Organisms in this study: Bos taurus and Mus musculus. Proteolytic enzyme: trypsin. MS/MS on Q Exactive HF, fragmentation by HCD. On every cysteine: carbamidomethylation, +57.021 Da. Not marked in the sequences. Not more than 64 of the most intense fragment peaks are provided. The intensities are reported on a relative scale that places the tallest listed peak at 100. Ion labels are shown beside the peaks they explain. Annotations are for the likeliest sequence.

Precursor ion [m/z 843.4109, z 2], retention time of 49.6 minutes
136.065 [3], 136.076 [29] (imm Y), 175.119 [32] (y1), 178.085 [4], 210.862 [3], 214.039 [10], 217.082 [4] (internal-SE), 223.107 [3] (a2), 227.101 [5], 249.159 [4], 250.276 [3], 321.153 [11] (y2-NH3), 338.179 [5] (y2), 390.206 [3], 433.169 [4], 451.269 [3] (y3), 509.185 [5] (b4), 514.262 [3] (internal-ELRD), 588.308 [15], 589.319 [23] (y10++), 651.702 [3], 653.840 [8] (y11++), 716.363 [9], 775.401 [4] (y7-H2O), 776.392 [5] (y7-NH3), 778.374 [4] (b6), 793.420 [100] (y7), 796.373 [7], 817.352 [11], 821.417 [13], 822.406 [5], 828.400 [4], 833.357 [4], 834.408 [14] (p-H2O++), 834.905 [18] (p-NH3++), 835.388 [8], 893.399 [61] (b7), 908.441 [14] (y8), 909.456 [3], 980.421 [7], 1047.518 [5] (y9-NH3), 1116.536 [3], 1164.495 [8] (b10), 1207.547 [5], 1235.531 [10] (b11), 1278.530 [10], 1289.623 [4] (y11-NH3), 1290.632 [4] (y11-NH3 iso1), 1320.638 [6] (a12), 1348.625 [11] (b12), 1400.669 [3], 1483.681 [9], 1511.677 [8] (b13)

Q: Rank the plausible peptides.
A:
1) YSEELRDPSSALYR - 0.99

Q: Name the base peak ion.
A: The identity of the m/z 793.420 peak is y7: the last 7 residues (PSSALYR), charge 1+.

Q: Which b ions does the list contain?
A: b4, b6, b7, b10, b11, b12 and b13.